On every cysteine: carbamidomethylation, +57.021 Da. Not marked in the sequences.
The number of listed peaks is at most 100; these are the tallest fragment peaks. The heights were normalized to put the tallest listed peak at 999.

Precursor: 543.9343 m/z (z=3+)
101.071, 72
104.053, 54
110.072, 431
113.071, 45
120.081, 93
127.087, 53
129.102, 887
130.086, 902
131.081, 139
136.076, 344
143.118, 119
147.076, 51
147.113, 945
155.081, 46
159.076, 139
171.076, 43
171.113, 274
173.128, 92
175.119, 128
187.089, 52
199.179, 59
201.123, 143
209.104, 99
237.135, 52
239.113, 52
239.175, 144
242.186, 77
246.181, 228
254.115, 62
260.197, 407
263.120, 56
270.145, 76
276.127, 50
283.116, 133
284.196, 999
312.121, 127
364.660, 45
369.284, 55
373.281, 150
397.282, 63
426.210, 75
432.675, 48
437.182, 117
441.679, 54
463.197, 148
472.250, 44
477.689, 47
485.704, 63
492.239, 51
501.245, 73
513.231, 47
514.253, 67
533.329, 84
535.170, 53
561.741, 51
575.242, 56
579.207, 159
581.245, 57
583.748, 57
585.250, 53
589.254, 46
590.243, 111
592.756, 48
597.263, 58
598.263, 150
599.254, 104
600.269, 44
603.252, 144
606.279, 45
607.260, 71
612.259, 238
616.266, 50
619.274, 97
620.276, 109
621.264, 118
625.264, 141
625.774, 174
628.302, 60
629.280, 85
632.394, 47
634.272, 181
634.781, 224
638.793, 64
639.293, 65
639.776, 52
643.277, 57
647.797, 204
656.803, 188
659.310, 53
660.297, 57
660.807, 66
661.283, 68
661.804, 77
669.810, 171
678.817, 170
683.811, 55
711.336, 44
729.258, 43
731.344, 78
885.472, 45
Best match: TGPTLDHTHVSTVVK and a calcium ion in place of two protons (+37.947 Da), position not fixed by the fragments
Confidence: 90%
Other candidates: none in contention
Precursor neutral mass: 1628.781 Da
Labelled peaks:
147.113 y1
246.181 y2
173.128 y3++
533.329 y5
632.394 y6
159.076 b2
592.756 b11++
643.277 b12++
129.102 y1-H2O
130.086 y1-NH3
628.302 y11-H2O++
583.748 b11-H2O++
634.272 b12-H2O++
683.811 b13-H2O++
131.081 a2
110.072 immonium H

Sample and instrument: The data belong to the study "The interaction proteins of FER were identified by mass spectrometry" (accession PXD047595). The sample comes from Arabidopsis thaliana. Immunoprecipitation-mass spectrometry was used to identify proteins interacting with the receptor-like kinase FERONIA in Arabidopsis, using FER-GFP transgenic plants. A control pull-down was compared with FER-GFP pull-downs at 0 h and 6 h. Conditions of this sample: genotype: FER-GFP transgenic; treatment: FER-GFP pull-down. Proteins were subjected to digestion with trypsin. Data were collected with HCD fragmentation on Q Exactive Plus.